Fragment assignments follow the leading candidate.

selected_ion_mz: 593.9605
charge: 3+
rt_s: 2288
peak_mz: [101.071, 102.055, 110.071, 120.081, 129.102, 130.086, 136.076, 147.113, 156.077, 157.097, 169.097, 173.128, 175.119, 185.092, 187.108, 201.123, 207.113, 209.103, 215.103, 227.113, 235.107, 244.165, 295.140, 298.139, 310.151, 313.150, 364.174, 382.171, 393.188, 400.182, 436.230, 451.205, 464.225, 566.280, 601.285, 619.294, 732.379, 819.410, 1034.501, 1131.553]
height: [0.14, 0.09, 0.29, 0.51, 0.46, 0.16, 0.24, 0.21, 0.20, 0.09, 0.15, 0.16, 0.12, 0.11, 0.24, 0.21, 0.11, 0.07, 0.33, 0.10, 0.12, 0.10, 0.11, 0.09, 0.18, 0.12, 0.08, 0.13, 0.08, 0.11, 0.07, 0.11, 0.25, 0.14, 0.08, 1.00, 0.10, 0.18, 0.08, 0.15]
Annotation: y1+ 156.077, y2+ 227.113, y3+ 364.174, y4+ 451.205, y6+ 619.294, y6++ 310.151, y7+ 732.379, y8+ 819.410, y10+ 1034.501, y11+ 1131.553, y11++ 566.280, b2+ 215.103, y2-H2O+ 209.103, y6-H2O+ 601.285, a2+ 187.108, internal SP-CO 157.097, internal PA 169.097, internal LS-CO 173.128, internal SP 185.092, internal LS 201.123, internal SF-CO 207.113, internal SF 235.107, internal PSQ-H2O 295.140, internal PSQ 313.150, internal PASH 393.188, internal SPSQ 400.182, internal PASHA 464.225, imm. Q 101.071, imm. H 110.071, imm. F 120.081
Best candidate: VDLSFSPSQSLPASHAH (99%)
Formula: C78H118N22O26 | Calculated monoisotopic mass: 1778.8588 Da | Explained intensity: 77% | Bond coverage: 10 of 16 | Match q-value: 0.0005 | Source protein: Alpha-2-macroglobulin (A2M, P01023) | Protein positions: 568-584 | Taxon: Homo sapiens | Observed mass: 1778.860 Da

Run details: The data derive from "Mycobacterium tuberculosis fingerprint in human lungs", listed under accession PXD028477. The study's record names Homo sapiens and Mycobacterium tuberculosis H37Rv. Proof-of-concept study testing whether pulmonary tuberculosis can be diagnosed from exhaled breath condensate (EBC) by detecting Mycobacterium tuberculosis lipids, lipoarabinomannan and proteins. Label-free proteomics compared individual EBCs from smear-positive adult TB patients and culture- or smear-positive children with healthy adults, healthy children and adults with bacterial pneumonia, and followed some children during anti-TB treatment. EBC lyophilised; 35 µg protein in 5% SDS, TCEP/chloroacetamide, S-Trap trypsin digestion; nanoLC C18 50 cm, 60 min gradient, Q Exactive HF-X DDA top12 HCD; Mascot search against human and M. tuberculosis H37Rv. The enzyme used for digestion was trypsin. Spectra from Q Exactive HF-X.